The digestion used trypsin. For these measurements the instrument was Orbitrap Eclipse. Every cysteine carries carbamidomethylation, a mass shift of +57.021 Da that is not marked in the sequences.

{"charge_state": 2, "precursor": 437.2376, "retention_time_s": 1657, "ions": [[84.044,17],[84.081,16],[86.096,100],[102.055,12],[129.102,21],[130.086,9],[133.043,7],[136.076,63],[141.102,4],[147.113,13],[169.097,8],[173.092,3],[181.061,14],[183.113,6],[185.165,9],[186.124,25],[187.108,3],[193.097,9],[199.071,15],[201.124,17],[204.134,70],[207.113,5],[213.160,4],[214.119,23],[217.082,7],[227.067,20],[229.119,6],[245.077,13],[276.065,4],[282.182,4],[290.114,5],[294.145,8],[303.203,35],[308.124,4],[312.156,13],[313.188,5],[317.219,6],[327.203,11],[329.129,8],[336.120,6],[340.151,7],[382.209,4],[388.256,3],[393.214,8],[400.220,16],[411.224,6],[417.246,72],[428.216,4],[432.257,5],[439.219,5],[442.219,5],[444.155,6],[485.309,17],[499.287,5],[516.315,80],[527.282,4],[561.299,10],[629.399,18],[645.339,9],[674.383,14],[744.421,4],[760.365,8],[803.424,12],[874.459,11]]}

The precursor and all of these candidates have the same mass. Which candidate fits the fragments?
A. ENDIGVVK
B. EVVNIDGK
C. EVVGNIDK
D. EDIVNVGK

EDIVNVGK (D).

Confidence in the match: very high
Peaks accounted for: 147.113: y1 | 204.134: y2 | 303.203: y3 | 417.246: y4 | 516.315: y5 | 629.399: y6 | 744.421: y7 | 245.077: b2 | 129.102: y1-H2O | 130.086: y1-NH3 | 186.124: y2-H2O | 187.108: y2-NH3 | 400.220: y4-NH3 | 499.287: y5-NH3 | 227.067: b2-H2O | 340.151: b3-H2O | 439.219: b4-H2O | 102.055: a1 | 217.082: a2 | 185.165: IV-CO internal | 213.160: IV internal | 214.119: VN internal | 313.188: VNV internal | 327.203: IVN internal | 84.044: imm E-H2O | 84.081: imm K-NH3 | 86.096: imm L/I
Looks chimeric with: LDCPAIGK, charge 2, m/z 437.23; its peaks: 229.119: b2 | 317.219: y3 | 388.256: y4 | 485.309: y5 | 645.339: y6 | 760.365: y7